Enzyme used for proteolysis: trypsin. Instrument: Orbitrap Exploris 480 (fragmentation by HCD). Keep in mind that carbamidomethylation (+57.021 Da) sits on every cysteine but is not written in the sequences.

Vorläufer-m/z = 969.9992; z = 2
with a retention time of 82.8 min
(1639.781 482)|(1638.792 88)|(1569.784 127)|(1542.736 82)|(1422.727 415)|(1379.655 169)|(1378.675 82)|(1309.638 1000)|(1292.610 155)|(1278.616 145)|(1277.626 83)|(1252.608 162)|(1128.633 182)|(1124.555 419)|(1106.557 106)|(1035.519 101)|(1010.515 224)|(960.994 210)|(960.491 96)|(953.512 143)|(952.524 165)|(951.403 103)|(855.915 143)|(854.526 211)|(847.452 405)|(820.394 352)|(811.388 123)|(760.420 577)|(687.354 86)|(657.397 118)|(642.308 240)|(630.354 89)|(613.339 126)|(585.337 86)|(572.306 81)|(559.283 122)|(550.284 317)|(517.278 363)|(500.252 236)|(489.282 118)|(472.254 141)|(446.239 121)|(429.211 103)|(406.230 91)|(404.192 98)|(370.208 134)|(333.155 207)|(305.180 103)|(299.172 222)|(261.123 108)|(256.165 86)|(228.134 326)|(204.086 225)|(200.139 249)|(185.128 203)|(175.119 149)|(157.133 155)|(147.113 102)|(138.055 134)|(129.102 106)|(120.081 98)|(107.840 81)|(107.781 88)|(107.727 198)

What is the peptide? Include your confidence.
AIANFLGQNYSPIGSTSAK
Estimated confidence: confident, 99%
Next best: none close

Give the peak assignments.
immonium F (120.081), y(1)-H2O (129.102), y(1) (147.113), a(2) (157.133), b(2) (185.128), y(2)-H2O (200.139), b(3) (256.165), internal IAN (299.172), y(3) (305.180), internal ANF (333.155), b(4) (370.208), y(4) (406.230), internal IANF (446.239), a(5) (489.282), b(5)-NH3 (500.252), b(5) (517.278), y(6) (550.284), b(6)-NH3 (613.339), b(6) (630.354), y(8) (760.420), y(9) (847.452), precursor-H2O^2+ (960.994), y(10) (1010.515), y(11)-H2O (1106.557), y(11) (1124.555), y(12) (1252.608), y(13)-NH3 (1292.610), y(13) (1309.638), y(14) (1422.727), y(15) (1569.784)

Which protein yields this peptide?
Uncharacterized protein (BILFYP9_01838, A0A6N2U4X8, Bacteroides intestinalis), residues 32 to 50; it is shared, with other genes numbering 1.

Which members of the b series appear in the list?
b2, b3, b4, b5 and b6.